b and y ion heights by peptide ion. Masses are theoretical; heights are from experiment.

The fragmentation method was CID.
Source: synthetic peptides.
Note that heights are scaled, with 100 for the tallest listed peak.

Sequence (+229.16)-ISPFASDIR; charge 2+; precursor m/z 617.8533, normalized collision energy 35
175.119,1 y1 | 288.203,65 y2 | 343.254,5 b1 | 430.286,6 b2 | 674.407,3 b4 | 745.445,3 b5 | 805.420,5 y7 | 832.477,2 b6 |
892.452,9 y8 | 947.504,100 b7 | 1060.588,2 b8

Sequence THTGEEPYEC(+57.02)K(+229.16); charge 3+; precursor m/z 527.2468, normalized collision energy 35
239.114,3 b2 | 268.657,25 y2(2+) | 333.178,37 y3(2+) | 340.162,1 b3 | 376.276,70 y1 | 397.183,1 b4 | 414.710,3 y4(2+) | 458.196,25 b8(2+) |
463.236,65 y5(2+) | 536.306,100 y2 | 602.732,42 b10(2+) | 620.789,1 y8(2+) | 655.268,54 b6 | 665.349,39 y3 | 671.313,5 y9(2+) | 752.321,7 b7 |
828.412,3 y4 | 915.384,31 b8 | 1044.427,10 b9

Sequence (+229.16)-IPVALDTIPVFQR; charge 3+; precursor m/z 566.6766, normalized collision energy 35
323.687,11 y5(2+) | 343.254,1 b1 | 380.229,1 y6(2+) | 450.246,3 y3 | 488.267,2 y8(2+) | 539.375,5 b3 | 544.809,4 y9(2+) | 549.314,6 y4 |
610.413,6 b4 | 646.367,100 y5 | 723.497,2 b5 | 759.451,2 y6 | 838.524,1 b6 | 939.571,4 b7 | 975.526,1 y8 | 1052.655,4 b8

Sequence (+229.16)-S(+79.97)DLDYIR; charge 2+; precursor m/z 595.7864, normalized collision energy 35
175.119,6 y1 | 288.203,4 y2 | 397.169,8 b1 | 451.266,100 y3 | 512.195,41 b2 | 566.293,15 y4 | 625.280,8 b3 | 679.377,65 y5 |
740.307,59 b4 | 794.404,14 y6 | 903.370,12 b5 | 1016.454,12 b6

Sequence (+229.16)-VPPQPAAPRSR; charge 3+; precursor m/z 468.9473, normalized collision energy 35
175.119,6 y1 | 258.156,5 y4(2+) | 262.151,10 y2 | 293.675,4 y5(2+) | 329.239,90 b1 | 377.720,50 y7(2+) | 418.252,2 y3 | 426.291,14 b2 |
441.749,7 y8(2+) | 490.275,12 y9(2+) | 515.305,20 y4 | 523.344,4 b3 | 538.802,100 y10(2+) | 572.345,5 b9(2+) | 586.342,10 y5 | 615.861,10 b10(2+) |
651.403,44 b4 | 657.379,6 y6 | 754.432,35 y7 | 882.490,1 y8 | 890.530,2 b7 | 979.543,1 y9

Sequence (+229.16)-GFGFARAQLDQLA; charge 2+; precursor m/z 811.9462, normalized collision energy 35
287.192,1 b1 | 433.248,2 b6(2+) | 434.260,4 b2 | 491.282,2 b3 | 532.796,4 b8(2+) | 589.338,2 b9(2+) | 638.350,9 b4 | 646.851,100 b10(2+) |
709.387,4 b5 | 710.880,69 b11(2+) | 758.404,2 y7 | 767.422,44 b12(2+) | 865.488,2 b6 | 914.505,1 y8 | 936.525,1 b7 | 985.543,2 y9 |
1064.584,4 b8 | 1177.668,1 b9 | 1189.632,4 y11 | 1292.695,4 b10 | 1336.701,1 y12

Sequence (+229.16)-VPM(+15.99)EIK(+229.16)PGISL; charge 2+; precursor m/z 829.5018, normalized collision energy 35
329.239,53 b1 | 486.292,20 y5 | 586.859,27 b6(2+) | 663.896,7 b8(2+) | 665.386,33 y10(2+) | 702.369,7 b4 | 720.438,47 b9(2+) | 763.954,27 b10(2+) |
843.550,13 y6 | 956.634,13 y7 | 1172.711,20 b6 | 1329.765,100 y10

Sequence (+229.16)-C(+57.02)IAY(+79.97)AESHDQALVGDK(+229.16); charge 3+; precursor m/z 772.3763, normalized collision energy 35
376.276,45 y1 | 390.201,4 b1 | 416.260,1 y6(2+) | 491.303,10 y2 | 503.285,5 b2 | 537.803,2 y8(2+) | 548.324,87 y3 | 574.322,6 b3 |
606.333,9 y9(2+) | 621.265,12 b8(2+) | 647.393,61 y4 | 649.849,17 y10(2+) | 678.778,41 b9(2+) | 714.370,8 y11(2+) | 742.808,79 b10(2+) | 749.889,4 y12(2+) |
760.477,70 y5 | 778.326,59 b11(2+) | 817.352,6 b4 | 831.514,19 y6 | 834.868,100 b12(2+) | 871.403,7 y13(2+) | 884.402,72 b13(2+) | 888.389,8 b5 |
906.922,4 y14(2+) | 912.913,16 b14(2+) | 959.572,14 y7 | 963.464,5 y15(2+) | 970.427,30 b15(2+) | 1017.431,28 b6 | 1074.599,16 y8 | 1104.463,4 b7 |
1211.658,1 y9 | 1241.522,1 b8 | 1298.690,2 y10 | 1356.549,4 b9

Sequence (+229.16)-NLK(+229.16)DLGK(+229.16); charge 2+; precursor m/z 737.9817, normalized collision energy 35
344.213,9 b1 | 376.276,13 y1 | 433.297,12 y2 | 457.297,5 b2 | 465.295,21 b4(2+) | 509.837,5 y5(2+) | 521.837,2 b5(2+) | 546.381,86 y3 |
550.347,4 b6(2+) | 566.379,13 y6(2+) | 661.408,21 y4 | 814.555,12 b3 | 929.582,100 b4 | 1018.666,11 y5 | 1042.666,10 b5 | 1099.688,7 b6 |
1131.750,7 y6

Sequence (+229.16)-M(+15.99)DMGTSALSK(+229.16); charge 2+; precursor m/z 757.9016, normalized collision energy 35
376.276,27 y1 | 377.206,15 b1 | 463.308,30 y2 | 492.233,34 b2 | 576.392,19 y3 | 623.273,13 b3 | 647.429,23 y4 | 680.294,13 b4 |
734.461,32 y5 | 781.342,7 b5 | 835.509,11 y6 | 868.374,6 b6 | 892.530,35 y7 | 939.411,7 b7 | 1023.571,100 y8 | 1052.495,15 b8 |
1138.598,29 y9 | 1139.527,21 b9

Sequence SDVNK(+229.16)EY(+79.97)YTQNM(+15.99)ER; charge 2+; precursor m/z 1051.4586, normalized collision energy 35
451.197,1 y3 | 565.240,3 y4 | 693.298,4 y5 | 773.435,10 b5 | 794.346,5 y6 | 843.873,6 y10(2+) | 900.895,5 y11(2+) | 902.478,14 b6 |
950.429,100 y12(2+) | 957.409,8 y7 | 964.403,4 b13(2+) | 1007.943,14 y13(2+) | 1145.508,7 b7 | 1200.439,8 y8 | 1308.571,5 b8 | 1329.482,5 y9 |
1409.619,3 b9 | 1537.677,5 b10 | 1651.720,3 b11 | 1927.798,4 b13

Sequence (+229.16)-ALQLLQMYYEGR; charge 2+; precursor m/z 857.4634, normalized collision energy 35
301.207,50 b1 | 414.291,50 b2 | 473.708,12 y7(2+) | 524.246,12 y4 | 542.350,88 b3 | 586.792,12 y9(2+) | 655.434,100 b4 | 687.310,75 y5 |
768.518,88 b5 | 818.350,50 y6 | 896.577,88 b6 | 946.409,63 y7 | 1027.617,63 b7 | 1059.493,75 y8 | 1172.577,88 y9 | 1190.681,50 b8 |
1300.635,63 y10 | 1353.744,25 b9 | 1413.719,63 y11 | 1482.786,38 b10 | 1539.808,38 b11